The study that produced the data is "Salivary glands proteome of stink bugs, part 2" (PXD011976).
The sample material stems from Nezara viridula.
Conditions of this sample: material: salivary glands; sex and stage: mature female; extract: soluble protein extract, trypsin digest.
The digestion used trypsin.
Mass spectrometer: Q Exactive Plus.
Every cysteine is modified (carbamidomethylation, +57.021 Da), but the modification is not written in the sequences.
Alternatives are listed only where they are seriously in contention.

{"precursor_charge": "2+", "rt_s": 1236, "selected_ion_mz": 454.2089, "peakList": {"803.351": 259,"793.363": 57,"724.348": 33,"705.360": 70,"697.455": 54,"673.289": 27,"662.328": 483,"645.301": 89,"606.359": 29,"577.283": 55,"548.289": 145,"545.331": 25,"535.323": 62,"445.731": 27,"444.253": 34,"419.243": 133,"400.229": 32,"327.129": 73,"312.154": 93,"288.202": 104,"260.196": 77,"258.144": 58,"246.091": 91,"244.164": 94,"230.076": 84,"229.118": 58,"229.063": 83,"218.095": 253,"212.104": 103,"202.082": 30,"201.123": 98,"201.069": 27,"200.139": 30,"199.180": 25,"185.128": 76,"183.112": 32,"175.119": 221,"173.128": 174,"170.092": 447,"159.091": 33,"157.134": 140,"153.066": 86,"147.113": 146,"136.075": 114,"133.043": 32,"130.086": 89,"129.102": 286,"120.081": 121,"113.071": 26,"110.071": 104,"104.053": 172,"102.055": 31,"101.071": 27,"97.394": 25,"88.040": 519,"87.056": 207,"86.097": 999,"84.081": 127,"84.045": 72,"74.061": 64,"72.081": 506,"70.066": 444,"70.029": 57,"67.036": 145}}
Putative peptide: NMNEMLR (near certain, 99%)
Calculated monoisotopic mass: 906.4052 Da; Backbone bonds with an ion: 6 of 6
Peaks accounted for:
84.045	immonium E-H2O
86.097	immonium L/I
87.056	a1
102.055	immonium E
104.053	immonium M
175.119	y1
218.095	a2
229.063	b2-NH3
246.091	b2
288.202	y2
419.243	y3
548.289	y4
645.301	y5-NH3
662.328	y5
793.363	y6